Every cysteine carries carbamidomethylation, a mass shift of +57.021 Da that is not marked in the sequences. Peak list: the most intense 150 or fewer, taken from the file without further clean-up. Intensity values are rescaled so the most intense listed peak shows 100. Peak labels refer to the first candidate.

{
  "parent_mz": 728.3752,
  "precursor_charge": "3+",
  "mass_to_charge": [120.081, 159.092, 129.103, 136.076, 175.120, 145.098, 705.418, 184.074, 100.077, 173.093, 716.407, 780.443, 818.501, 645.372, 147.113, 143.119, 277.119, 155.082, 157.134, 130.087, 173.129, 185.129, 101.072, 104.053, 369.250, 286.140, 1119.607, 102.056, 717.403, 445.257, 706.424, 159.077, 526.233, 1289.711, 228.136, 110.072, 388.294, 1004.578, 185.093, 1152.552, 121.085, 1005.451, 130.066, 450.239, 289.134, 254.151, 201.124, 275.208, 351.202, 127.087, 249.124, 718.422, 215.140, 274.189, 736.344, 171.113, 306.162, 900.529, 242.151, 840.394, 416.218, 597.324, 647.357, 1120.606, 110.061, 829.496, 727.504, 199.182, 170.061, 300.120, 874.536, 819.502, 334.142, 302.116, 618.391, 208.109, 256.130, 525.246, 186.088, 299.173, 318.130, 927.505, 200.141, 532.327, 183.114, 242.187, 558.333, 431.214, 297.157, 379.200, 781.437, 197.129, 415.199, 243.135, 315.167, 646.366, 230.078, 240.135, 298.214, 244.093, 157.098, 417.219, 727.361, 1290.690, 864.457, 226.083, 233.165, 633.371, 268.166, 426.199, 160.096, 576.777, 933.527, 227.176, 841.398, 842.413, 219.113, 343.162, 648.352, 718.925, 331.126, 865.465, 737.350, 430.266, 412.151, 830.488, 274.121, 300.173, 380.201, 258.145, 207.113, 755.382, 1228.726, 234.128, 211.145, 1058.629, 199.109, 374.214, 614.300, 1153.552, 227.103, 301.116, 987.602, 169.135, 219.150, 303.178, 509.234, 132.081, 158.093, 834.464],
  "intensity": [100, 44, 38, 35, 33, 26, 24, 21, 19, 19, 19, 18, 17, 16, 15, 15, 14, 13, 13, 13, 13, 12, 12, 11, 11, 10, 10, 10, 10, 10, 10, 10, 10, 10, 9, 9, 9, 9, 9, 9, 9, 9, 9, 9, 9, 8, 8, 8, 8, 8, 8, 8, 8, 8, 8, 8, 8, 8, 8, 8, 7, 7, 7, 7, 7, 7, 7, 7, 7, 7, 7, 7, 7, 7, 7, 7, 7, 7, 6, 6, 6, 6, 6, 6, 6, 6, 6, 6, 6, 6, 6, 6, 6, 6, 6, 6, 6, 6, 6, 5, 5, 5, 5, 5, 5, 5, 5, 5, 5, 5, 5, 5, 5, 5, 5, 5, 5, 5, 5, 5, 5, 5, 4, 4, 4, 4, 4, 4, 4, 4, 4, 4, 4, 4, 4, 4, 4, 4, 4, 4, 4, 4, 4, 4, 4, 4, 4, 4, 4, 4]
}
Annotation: 175.120 y1 | 303.178 y2 | 374.214 y3 | 445.257 y4 | 558.333 y5 | 645.372 y6 | 716.407 y7 | 829.496 y8 | 900.529 y9 | 755.382 b6 | 842.413 b7 | 1152.552 b9 | 576.777 b9(2+) | 158.093 y1-17 | 127.087 b2-17(2+) | 101.072 imm Q | 104.053 imm M | 120.081 imm F | 136.076 imm Y | 159.092 imm W | 121.085 imm F iso1 | 160.096 imm W iso1 | 1153.552 b9 iso1
Likeliest peptide: LRPSWDSYFMALASLAAQR
Chance of being right: 0.90
Chemical formula: C99H151N27O27S; Calculated monoisotopic mass: 2182.0993 Da; Precursor error: +2.0 ppm; Explained intensity: 27%; Bonds covered: 12 of 18; Protein: Deoxycytidylate deaminase (NCU06673, Q7S7J8); Protein's organism: Neurospora crassa; Residues the ladder does not order: L1-D6, Y8-F9

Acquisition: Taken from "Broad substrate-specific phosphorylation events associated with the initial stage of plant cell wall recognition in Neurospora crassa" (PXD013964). Taxonomy: Neurospora crassa. The digest was prepared with trypsin. Note that the instrument was Q Exactive.